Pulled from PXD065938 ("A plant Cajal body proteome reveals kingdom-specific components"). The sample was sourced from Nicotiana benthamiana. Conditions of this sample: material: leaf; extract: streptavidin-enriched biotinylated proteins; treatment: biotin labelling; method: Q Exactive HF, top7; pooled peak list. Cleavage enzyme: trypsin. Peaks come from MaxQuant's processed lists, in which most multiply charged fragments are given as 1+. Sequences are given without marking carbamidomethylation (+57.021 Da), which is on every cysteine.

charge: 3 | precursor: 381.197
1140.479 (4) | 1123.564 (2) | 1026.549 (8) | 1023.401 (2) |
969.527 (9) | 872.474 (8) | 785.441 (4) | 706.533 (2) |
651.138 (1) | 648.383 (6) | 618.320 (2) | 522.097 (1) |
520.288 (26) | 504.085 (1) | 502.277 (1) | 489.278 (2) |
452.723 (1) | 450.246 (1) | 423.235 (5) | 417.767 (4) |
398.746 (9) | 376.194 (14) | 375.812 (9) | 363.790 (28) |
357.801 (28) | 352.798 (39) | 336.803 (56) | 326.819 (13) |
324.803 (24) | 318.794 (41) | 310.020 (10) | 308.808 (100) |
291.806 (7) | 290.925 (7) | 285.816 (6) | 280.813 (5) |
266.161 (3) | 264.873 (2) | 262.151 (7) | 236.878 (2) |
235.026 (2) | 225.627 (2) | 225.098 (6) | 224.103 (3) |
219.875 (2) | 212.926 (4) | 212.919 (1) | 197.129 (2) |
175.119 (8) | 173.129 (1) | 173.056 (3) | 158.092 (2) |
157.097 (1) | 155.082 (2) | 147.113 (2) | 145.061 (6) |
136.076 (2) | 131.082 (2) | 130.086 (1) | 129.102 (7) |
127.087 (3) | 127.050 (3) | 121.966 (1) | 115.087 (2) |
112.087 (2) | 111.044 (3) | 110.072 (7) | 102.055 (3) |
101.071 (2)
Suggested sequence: DGPSHKPTFR (99%)
Chemical formula: C50H76N16O15
Cleavages seen: 8 of 9
Order not shown by the fragments: T8-F9
Peak assignments: 110.072 (imm H); 112.087 (imm R-NH3); 145.061 (a2); 158.092 (y1-NH3); 173.056 (b2); 175.119 (y1); 423.235 (y3); 502.277 (y4-H2O); 520.288 (y4); 648.383 (y5); 785.441 (y6); 872.474 (y7); 969.527 (y8); 1026.549 (y9)